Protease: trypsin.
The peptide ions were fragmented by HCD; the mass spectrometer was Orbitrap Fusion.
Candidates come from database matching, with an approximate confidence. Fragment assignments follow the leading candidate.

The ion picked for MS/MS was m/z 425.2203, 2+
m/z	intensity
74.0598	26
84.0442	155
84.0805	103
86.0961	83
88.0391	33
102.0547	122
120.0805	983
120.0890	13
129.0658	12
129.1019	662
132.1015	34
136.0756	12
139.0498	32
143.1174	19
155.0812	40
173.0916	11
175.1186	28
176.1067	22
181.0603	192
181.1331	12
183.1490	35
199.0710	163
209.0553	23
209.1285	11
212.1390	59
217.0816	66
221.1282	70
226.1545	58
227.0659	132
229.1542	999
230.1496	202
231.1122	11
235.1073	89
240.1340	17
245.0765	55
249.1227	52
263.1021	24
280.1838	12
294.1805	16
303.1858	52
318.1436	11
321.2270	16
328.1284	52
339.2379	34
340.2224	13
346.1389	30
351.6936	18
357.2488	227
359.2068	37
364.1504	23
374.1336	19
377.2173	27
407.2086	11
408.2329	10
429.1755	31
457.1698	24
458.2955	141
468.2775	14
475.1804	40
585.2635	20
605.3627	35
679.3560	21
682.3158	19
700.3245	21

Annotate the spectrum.
imm(T) (74.0598), imm(E-H2O) (84.0442), imm(K-NH3) (84.0805), imm(L/I) (86.0961), imm(D) (88.0391), a1 (102.0547), imm(F) (120.0805), y1-H2O (129.1019), a2 (217.0816), b2-H2O (227.0659), b2 (245.0765), y5-H2O(2+) (294.1805), y5(2+) (303.1858), y3-H2O (339.2379), y3-NH3 (340.2224), y6-H2O(2+) (351.6936), y3 (357.2488), a3 (364.1504), b3-H2O (374.1336), y4 (458.2955), b4-H2O (475.1804), y5 (605.3627)

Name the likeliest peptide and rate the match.
  EDFTPIK - good